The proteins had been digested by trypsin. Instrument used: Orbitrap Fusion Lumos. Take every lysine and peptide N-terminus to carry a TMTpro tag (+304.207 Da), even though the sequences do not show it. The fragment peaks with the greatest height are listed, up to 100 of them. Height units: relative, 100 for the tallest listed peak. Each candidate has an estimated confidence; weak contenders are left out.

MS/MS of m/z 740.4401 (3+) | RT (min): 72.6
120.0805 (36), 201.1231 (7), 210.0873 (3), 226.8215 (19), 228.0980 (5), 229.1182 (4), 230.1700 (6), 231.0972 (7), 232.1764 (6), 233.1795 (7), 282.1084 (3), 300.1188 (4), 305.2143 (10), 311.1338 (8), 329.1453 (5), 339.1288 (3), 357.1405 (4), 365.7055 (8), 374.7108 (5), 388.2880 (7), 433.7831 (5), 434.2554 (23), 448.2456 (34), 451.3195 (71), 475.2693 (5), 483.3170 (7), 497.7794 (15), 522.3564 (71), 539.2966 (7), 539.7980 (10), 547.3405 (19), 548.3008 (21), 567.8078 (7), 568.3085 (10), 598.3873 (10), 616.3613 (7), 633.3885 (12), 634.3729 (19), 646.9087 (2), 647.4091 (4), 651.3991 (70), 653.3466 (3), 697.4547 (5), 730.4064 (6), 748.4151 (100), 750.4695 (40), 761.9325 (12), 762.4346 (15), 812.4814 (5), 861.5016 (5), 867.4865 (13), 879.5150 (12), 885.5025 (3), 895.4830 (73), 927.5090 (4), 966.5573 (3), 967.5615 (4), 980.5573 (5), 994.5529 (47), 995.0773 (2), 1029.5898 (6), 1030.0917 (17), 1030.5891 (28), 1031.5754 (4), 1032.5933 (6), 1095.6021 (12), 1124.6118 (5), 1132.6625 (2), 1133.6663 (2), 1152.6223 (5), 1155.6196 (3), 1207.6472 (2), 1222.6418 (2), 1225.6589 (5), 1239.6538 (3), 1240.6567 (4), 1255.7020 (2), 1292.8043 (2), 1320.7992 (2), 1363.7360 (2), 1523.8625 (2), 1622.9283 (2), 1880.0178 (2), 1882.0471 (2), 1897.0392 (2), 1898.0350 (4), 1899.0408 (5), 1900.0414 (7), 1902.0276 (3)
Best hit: EKVVLDDDVFK, 0.99
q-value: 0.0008
Peak identities:
451.3195  y1
120.0805  imm. F
434.2554  b1
762.4346  b8^2+ isotope
761.9325  b8^2+
598.3873  y2
305.2143  whole tag
483.3170  b3^2+
812.4814  y4
433.7831  b2^2+
697.4547  y3
927.5090  y5
647.4091  b6^2+ isotope
1155.6196  y7
646.9087  b6^2+
1292.8043  b6
Looks chimeric with: ELSNFVTGSTEVEAK/3 at m/z 740.41, with y2 522.3564, b2 547.3405, b3 634.3729, y3 651.3991, b4 748.4151, y4 750.4695, y5 879.5150, b5 895.4830, y6 980.5573, b6 994.5529, b7 1095.6021, y8 1124.6118, b8 1152.6223, y9 1225.6589, b9 1239.6538